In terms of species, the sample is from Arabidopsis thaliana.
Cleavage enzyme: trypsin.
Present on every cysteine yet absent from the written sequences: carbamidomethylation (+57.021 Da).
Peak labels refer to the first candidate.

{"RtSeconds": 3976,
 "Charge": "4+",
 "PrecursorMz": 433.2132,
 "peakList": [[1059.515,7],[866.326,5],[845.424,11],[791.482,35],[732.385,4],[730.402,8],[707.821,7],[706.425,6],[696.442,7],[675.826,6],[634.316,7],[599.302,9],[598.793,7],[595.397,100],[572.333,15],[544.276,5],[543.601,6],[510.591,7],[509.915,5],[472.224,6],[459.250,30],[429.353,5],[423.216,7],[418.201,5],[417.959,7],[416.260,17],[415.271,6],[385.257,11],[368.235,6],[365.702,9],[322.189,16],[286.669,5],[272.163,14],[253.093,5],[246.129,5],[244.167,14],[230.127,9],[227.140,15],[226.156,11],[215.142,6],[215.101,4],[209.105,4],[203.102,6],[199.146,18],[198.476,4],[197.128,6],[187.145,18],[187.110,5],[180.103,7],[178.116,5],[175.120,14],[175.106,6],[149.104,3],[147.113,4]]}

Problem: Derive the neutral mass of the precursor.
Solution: Take the m/z, subtract 1.00728, multiply what remains by 4, and you get 1728.824 Da.

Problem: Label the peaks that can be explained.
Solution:
- y(1), 175.120
- y(2), 322.189
- y(3), 459.250
- y(3)²⁺, 230.127
- y(4), 572.333
- y(4)²⁺, 286.669
- y(6), 730.402
- y(6)²⁺, 365.702
- y(7), 845.424
- y(7)²⁺, 423.216
- y(9), 1059.515
- y(10)²⁺, 598.793
- y(11)²⁺, 634.316
- y(12)²⁺, 707.821
- y(12)³⁺, 472.224
- y(13)³⁺, 509.915
- y(14)³⁺, 543.601
- b(2), 203.102
- a(2), 175.106
- int(SAL), 272.163

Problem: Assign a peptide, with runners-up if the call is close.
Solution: TTLM[+15.9949]AHDVDSALHFR
Match confidence: 99%

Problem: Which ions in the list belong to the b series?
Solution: b2.

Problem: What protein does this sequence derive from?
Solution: Transcription initiation factor TFIID subunit 6b (TAF6B, F4HVA6), residues 75 to 89; it is shared, with other genes numbering 3.

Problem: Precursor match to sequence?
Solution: Since the calculated m/z is 433.2136, the error works out to -1.0 ppm.